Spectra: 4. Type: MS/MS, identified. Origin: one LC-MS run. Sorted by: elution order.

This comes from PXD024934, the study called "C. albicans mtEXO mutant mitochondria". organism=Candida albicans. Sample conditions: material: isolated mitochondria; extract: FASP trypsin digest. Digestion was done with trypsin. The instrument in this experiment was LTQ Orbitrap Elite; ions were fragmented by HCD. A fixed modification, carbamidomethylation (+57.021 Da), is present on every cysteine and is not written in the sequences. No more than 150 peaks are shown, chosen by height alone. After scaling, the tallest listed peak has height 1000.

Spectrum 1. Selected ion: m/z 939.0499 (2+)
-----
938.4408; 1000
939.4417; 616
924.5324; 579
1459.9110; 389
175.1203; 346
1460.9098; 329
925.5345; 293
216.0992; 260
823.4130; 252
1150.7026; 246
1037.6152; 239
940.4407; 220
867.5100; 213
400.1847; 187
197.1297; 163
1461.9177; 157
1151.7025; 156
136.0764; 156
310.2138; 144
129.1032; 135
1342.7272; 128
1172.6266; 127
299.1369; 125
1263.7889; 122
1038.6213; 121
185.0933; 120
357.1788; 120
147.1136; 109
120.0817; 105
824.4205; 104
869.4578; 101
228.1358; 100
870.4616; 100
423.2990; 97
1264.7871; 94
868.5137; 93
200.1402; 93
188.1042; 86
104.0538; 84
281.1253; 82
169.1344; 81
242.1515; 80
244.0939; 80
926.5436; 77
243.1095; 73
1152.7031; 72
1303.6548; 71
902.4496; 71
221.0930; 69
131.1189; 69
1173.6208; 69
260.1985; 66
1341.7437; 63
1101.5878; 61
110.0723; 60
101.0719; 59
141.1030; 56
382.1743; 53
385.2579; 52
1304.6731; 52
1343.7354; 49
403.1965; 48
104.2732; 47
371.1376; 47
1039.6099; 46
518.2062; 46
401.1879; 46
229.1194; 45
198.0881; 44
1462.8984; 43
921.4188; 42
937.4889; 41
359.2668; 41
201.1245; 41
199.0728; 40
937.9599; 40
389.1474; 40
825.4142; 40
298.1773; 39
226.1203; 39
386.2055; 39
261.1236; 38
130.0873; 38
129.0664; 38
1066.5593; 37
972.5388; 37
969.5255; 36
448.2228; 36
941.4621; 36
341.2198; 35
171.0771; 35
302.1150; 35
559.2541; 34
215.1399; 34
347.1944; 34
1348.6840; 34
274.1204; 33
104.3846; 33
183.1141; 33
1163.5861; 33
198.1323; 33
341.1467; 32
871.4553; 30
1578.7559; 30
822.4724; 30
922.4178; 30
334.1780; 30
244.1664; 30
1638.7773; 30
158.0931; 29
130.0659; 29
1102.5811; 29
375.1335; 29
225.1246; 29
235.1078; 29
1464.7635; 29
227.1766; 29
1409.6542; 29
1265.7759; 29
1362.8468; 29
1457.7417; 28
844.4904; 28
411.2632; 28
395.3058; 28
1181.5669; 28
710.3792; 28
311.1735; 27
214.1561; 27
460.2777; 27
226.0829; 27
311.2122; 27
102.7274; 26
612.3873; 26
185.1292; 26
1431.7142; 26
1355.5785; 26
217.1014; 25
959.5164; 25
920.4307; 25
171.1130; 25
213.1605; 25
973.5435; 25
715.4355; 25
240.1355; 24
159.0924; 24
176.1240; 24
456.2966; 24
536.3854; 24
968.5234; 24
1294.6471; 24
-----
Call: NTTTPVILIGPGTGVAPLR
P(correct): 0.99
Formula: C84H145N23O25
Mass error: +3.8 ppm
Intensity explained: 40%
Residues the ladder does not order: N1-T2, P11-T13, G14-V15, P17-L18
Assignments:
* 924.5324 = y10
* 1459.9110 = y15
* 175.1203 = y1
* 1460.9098 = y15 iso1
* 925.5345 = y10 iso1
* 216.0992 = b2
* 1150.7026 = y12
* 1037.6152 = y11
* 867.5100 = y9
* 400.1847 = b4-H2O
* 1461.9177 = y15 iso2
* 1151.7025 = y12 iso1
* 310.2138 = int(PVI)
* 299.1369 = b3-H2O
* 1263.7889 = y13
* 1038.6213 = y11 iso1
* 228.1358 = int(GVA)
* 423.2990 = int(PVIL)
* 1264.7871 = y13 iso1
* 868.5137 = y9 iso1
* 188.1042 = a2
* 926.5436 = y10 iso2
* 1152.7031 = y12 iso2
* 385.2579 = y3
* 401.1879 = b4-H2O iso1
* 198.0881 = b2-H2O
* 199.0728 = b2-NH3
* 298.1773 = int(TPV)
* 822.4724 = b8-H2O
* 158.0931 = y1-NH3
* 1362.8468 = y14
* 411.2632 = int(TPVI)
* 710.3792 = b7-NH3
* 612.3873 = y6
* 217.1014 = b2 iso1
* 176.1240 = y1 iso1
* 456.2966 = y4
* 536.3854 = int(PVILI)
Likely also present: YGLNQMAEEQENLVLK/2 at m/z 939.97, with y1 147.1136, b2 221.0930, y2 260.1985, b3 334.1780, y3 359.2668, b4 448.2228, y6 715.4355, y8 972.5388, y9 1101.5878, y10 1172.6266

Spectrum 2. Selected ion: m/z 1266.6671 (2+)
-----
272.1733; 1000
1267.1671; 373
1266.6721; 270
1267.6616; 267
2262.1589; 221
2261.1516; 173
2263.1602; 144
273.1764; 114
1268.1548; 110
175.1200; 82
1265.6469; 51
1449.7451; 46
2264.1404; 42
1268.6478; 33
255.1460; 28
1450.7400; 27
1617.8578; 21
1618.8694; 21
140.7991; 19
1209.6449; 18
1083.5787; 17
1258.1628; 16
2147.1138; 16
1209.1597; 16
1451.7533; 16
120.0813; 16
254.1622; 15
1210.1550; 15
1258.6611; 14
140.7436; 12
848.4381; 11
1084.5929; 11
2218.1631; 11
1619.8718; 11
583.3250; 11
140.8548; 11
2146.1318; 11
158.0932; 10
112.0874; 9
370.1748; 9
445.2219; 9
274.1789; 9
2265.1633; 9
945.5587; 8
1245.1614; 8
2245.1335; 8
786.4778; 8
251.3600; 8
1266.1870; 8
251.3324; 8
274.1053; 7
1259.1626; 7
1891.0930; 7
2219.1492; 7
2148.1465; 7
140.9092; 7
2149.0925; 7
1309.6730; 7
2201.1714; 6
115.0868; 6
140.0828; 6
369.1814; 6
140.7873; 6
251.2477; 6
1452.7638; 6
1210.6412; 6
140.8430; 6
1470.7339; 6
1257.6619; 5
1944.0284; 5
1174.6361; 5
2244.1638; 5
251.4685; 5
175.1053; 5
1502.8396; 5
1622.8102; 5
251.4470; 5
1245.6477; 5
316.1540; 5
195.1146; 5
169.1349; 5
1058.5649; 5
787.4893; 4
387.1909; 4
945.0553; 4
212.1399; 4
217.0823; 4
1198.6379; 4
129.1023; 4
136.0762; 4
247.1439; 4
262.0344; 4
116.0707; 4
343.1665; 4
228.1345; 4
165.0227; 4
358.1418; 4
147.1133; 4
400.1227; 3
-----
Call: DASLFGTRPIYLDVQATTPVDPR
P(correct): 0.90
Formula: C113H178N30O36
Mass error: +7.0 ppm
Intensity explained: 85%
Residues the ladder does not order: A2-S3, F5-R8, P9-I10, Y11-D13, V14-T18, P19-V20
Assignments:
* 272.1733 = y2
* 1267.1671 = precursor²⁺ iso1
* 1266.6721 = precursor²⁺
* 1267.6616 = precursor²⁺ iso2
* 2262.1589 = b21 iso1
* 2261.1516 = b21
* 2263.1602 = b21 iso2
* 273.1764 = y2 iso1
* 1268.1548 = precursor²⁺ iso3
* 175.1200 = y1
* 1449.7451 = b13
* 255.1460 = y2-NH3
* 1450.7400 = b13 iso1
* 1083.5787 = y10
* 1258.1628 = precursor-NH3²⁺
* 1209.1597 = y22²⁺
* 1451.7533 = b13 iso2
* 120.0813 = imm(F)
* 254.1622 = y2-H2O
* 1258.6611 = precursor-NH3²⁺ iso1
* 848.4381 = b8
* 583.3250 = y5
* 2146.1318 = b20
* 158.0932 = y1-NH3
* 112.0874 = imm(R-NH3)
* 370.1748 = y3-NH3
* 274.1789 = y2 iso2
* 274.1053 = b3
* 1259.1626 = precursor-NH3²⁺ iso2
* 369.1814 = b4-H2O
* 1452.7638 = b13 iso3
* 1257.6619 = precursor-H2O²⁺
* 2244.1638 = b21-NH3
* 1058.5649 = b10
* 387.1909 = b4
* 136.0762 = imm(Y)
* 228.1345 = int(VQ)

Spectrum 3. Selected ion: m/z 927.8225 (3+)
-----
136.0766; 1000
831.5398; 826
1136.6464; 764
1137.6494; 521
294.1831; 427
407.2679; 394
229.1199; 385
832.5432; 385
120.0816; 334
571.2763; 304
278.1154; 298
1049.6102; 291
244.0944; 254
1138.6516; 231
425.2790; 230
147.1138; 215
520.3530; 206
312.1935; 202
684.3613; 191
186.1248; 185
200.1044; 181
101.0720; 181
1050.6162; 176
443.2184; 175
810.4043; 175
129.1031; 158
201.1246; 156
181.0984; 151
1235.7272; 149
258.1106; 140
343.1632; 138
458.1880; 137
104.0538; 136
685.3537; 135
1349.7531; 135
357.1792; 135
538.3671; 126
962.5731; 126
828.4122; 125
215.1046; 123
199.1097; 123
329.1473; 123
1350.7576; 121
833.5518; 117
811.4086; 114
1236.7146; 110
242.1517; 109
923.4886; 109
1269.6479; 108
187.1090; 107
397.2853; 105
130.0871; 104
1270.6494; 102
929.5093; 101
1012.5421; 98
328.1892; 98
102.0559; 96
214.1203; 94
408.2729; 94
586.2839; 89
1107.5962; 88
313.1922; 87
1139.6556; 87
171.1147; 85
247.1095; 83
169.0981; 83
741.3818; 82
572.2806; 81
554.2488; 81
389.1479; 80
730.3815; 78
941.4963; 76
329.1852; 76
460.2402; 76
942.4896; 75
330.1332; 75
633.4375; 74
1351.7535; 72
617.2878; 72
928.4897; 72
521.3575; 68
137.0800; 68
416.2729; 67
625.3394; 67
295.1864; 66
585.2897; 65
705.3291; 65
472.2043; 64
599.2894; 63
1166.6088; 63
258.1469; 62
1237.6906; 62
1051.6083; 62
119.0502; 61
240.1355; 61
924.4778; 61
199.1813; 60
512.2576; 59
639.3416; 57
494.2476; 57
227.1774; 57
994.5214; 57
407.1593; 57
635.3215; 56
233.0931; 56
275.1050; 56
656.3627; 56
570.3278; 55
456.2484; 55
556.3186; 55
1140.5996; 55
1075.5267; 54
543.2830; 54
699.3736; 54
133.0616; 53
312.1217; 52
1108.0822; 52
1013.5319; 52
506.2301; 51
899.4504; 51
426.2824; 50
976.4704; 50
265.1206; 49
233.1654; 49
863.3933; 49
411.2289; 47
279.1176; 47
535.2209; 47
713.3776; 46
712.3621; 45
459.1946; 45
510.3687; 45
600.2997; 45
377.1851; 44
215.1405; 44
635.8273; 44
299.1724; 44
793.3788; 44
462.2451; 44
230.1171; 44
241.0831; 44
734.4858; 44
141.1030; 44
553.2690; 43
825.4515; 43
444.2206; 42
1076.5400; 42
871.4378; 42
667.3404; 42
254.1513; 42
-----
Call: IDVDQLGSLAQEYNVSSMPTLILFK
P(correct): 0.99
Formula: C125H201N29O40S
Mass error: +5.4 ppm
Intensity explained: 80%
Residues the ladder does not order: I1-D2, N14-V15
Assignments:
* 136.0766 = imm(Y)
* 831.5398 = y7
* 1136.6464 = y10
* 1137.6494 = y10 iso1
* 294.1831 = y2
* 407.2679 = y3
* 229.1199 = b2
* 832.5432 = y7 iso1
* 120.0816 = imm(F)
* 571.2763 = b5
* 278.1154 = int(YN)
* 1049.6102 = y9
* 244.0944 = int(DQ)
* 1138.6516 = y10 iso2
* 425.2790 = int(PTLI)
* 147.1138 = y1
* 520.3530 = y4
* 312.1935 = int(PTL)
* 684.3613 = b6
* 186.1248 = int(NV-CO)
* 200.1044 = int(AQ)
* 101.0720 = imm(Q)
* 1050.6162 = y9 iso1
* 443.2184 = b4
* 810.4043 = b8-H2O
* 129.1031 = y1-H2O
* 201.1246 = a2
* 181.0984 = int(PT-H2O)
* 258.1106 = int(QE)
* 343.1632 = int(VDQ)
* 458.1880 = int(DVDQ)
* 104.0538 = imm(M)
* 1349.7531 = y12
* 357.1792 = int(DQL)
* 538.3671 = int(PTLIL)
* 962.5731 = y8
* 828.4122 = b8
* 215.1046 = int(DV)
* 199.1097 = int(PT)
* 329.1473 = int(AQE)
* 1350.7576 = y12 iso1
* 833.5518 = y7 iso2
* 811.4086 = b8-H2O iso1
* 242.1517 = int(QL)
* 923.4886 = b9-H2O
* 1269.6479 = b12
* 187.1090 = int(VS)
* 130.0871 = y1-NH3
* 1270.6494 = b12 iso1
* 1012.5421 = b10
* 328.1892 = b3
* 102.0559 = imm(E)
* 214.1203 = int(NV)
* 408.2729 = y3 iso1
* 1139.6556 = y10 iso3
* 171.1147 = int(LG)
* 169.0981 = int(VS-H2O)
* 741.3818 = b7
* 572.2806 = b5 iso1
* 554.2488 = b5-NH3
* 389.1479 = int(EYN-H2O)
* 941.4963 = b9
* 329.1852 = int(GSLA)
* 330.1332 = int(DVD)
* 633.4375 = y5
* 1351.7535 = y12 iso2
* 521.3575 = y4 iso1
* 137.0800 = imm(Y) iso1
* 416.2729 = y7²⁺
* 295.1864 = y2 iso1
* 258.1469 = int(LGS)
* 240.1355 = int(LGS-H2O)
* 924.4778 = b9-NH3
* 199.1813 = int(LI-CO)
* 227.1774 = int(LI)
* 994.5214 = b10-H2O
* 407.1593 = int(EYN)
* 656.3627 = a6
* 456.2484 = int(VDQL)
* 1140.5996 = b11
* 543.2830 = a5
* 506.2301 = int(EYNV)
* 426.2824 = int(PTLI) iso1
* 279.1176 = int(YN) iso1
* 535.2209 = int(QEYN)
* 459.1946 = int(DVDQ) iso1
* 377.1851 = int(YNV)
* 215.1405 = int(TL)
* 299.1724 = int(QLG)
* 230.1171 = int(QE-CO)
* 734.4858 = y6
* 553.2690 = b5-H2O
* 444.2206 = b4 iso1
* 667.3404 = b6-NH3

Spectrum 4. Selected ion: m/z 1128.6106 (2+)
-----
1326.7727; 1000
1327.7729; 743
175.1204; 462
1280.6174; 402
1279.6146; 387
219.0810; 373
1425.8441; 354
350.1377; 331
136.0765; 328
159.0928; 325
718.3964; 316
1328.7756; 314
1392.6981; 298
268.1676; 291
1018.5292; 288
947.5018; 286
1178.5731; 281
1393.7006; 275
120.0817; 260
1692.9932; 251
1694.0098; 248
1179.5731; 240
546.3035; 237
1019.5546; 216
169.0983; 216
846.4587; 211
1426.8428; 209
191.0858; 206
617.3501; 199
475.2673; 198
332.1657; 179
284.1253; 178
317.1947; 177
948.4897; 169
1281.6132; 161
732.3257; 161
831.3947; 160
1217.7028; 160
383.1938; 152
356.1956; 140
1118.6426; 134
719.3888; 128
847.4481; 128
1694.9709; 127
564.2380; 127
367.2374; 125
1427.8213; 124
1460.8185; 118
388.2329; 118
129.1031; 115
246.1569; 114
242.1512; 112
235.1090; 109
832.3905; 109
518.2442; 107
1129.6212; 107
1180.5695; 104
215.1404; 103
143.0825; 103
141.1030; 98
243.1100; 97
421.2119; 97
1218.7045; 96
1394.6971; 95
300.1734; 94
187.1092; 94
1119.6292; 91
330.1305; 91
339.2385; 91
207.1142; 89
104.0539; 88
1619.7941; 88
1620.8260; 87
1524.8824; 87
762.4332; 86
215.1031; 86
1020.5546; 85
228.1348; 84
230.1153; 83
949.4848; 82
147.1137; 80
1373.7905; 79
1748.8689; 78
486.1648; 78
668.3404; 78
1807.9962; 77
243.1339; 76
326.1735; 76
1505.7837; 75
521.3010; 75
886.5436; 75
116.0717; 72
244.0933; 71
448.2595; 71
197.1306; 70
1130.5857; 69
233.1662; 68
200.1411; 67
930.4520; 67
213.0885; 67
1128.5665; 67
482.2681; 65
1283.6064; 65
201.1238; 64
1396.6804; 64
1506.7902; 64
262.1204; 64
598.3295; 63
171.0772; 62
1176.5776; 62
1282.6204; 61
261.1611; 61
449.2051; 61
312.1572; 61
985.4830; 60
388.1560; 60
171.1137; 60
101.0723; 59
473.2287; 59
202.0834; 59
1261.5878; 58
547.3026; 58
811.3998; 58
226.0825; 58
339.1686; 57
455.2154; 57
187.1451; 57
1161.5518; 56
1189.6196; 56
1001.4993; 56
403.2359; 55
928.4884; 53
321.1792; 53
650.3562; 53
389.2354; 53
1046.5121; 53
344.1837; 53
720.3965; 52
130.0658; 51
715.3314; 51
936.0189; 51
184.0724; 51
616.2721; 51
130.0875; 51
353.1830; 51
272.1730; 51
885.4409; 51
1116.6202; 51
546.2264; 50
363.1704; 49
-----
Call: YADVDPAVVPLTESLALVIDR
P(correct): 0.90
Formula: C102H166N24O33
Mass error: +0.8 ppm
Intensity explained: 32%
Residues the ladder does not order: Y1-A2, P6-A7, P10-E13, S14-V18, I19-D20
Assignments:
* 1326.7727 = y12
* 1327.7729 = y12 iso1
* 175.1204 = y1
* 1425.8441 = y13
* 350.1377 = b3
* 136.0765 = imm(Y)
* 1328.7756 = y12 iso2
* 268.1676 = int(PAV)
* 1692.9932 = y16
* 1694.0098 = y16 iso1
* 1426.8428 = y13 iso1
* 284.1253 = int(DPA)
* 732.3257 = b7
* 831.3947 = b8
* 383.1938 = int(VDPA)
* 564.2380 = b5
* 367.2374 = int(PAVV)
* 235.1090 = b2
* 832.3905 = b8 iso1
* 421.2119 = a4
* 330.1305 = int(DVD)
* 207.1142 = a2
* 326.1735 = int(LTE-H2O)
* 886.5436 = y8
* 449.2051 = b4
* 312.1572 = int(VDP)
* 403.2359 = y3
* 344.1837 = int(LTE)
* 546.2264 = b5-H2O